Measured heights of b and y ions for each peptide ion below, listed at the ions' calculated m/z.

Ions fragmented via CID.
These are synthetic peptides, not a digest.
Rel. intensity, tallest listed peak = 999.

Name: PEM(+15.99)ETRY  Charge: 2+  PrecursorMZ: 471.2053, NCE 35
182.081 10 y1
227.103 180 b2
338.182 40 y2
358.158 40 y5(2+)
374.138 70 b3
380.668 200 b6(2+)
422.679 20 y6(2+)
439.230 999 y3
503.181 70 b4
568.273 150 y4
715.308 450 y5
844.351 150 y6

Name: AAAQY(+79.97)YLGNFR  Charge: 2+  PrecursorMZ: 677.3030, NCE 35
214.119 10 b3
322.187 140 y2
342.177 50 b4
436.230 200 y3
493.252 659 y4
570.747 350 y8(2+)
585.207 130 b5
606.336 999 y5
641.784 30 y10(2+)
748.270 110 b6
769.399 270 y6
861.354 390 b7
918.376 160 b8
1012.429 360 y7
1032.419 120 b9
1140.487 30 y8
1179.487 70 b10
1211.525 20 y9

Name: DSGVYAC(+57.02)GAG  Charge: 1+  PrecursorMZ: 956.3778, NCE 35
364.129 50 y4
435.166 60 y5
522.219 20 b5
593.257 130 b6
598.229 140 y6
697.297 10 y7
753.287 300 b7
754.319 60 y8
810.309 160 b8
841.351 10 y9
881.346 999 b9

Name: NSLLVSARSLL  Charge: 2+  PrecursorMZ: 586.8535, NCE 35
202.082 77 b2
245.186 58 y2
315.166 500 b3
332.218 77 y3
421.248 154 b8(2+)
428.250 557 b4
429.774 154 y8(2+)
464.764 365 b9(2+)
486.316 58 y9(2+)
488.319 250 y4
521.306 903 b10(2+)
527.319 538 b5
529.832 96 y10(2+)
559.356 346 y5
614.351 154 b6
646.388 999 y6
685.388 77 b7
745.457 980 y7
841.489 346 b8
858.541 500 y8
928.521 384 b9
971.625 115 y9
1041.605 211 b10